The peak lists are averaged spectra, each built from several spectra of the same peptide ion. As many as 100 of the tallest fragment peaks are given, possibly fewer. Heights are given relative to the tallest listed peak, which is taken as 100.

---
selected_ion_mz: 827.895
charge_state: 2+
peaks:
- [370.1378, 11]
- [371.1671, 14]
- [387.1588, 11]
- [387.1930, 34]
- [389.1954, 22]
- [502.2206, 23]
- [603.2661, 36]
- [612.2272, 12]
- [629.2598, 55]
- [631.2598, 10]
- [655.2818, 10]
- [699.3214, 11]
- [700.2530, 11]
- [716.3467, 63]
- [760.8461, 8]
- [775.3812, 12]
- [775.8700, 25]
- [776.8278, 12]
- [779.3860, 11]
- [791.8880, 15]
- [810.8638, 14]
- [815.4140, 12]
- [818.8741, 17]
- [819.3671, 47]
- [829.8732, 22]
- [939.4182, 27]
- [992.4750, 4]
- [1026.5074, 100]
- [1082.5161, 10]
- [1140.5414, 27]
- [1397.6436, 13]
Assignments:
y3+ +PDR: 387.1930
y4+ +D: 502.2206
y5+ +T: 603.2661
y6+ +L: 716.3467
y7+ +V: 815.4140
y9+ +PN: 1026.5074
y10+ +N: 1140.5414
y12+ +EQ: 1397.6436
y12++: 699.3214
b3+ +WAE: 387.1588
b5+ +QN: 629.2598
b8+ +PNV: 939.4182
b5-NH3+: 612.2272
p-H2O++: 818.8741
p-NH3++: 819.3671
Likeliest peptide: WAEQNPNVLTDPDR
Estimated probability: 99%
Matched intensity: 70%
Backbone bonds with an ion: 9 of 13
Order not shown by the fragments: W1-A2, P6-N7, P12-R14

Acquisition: The sample material stems from Zea mays. MS/MS fragmentation: CID.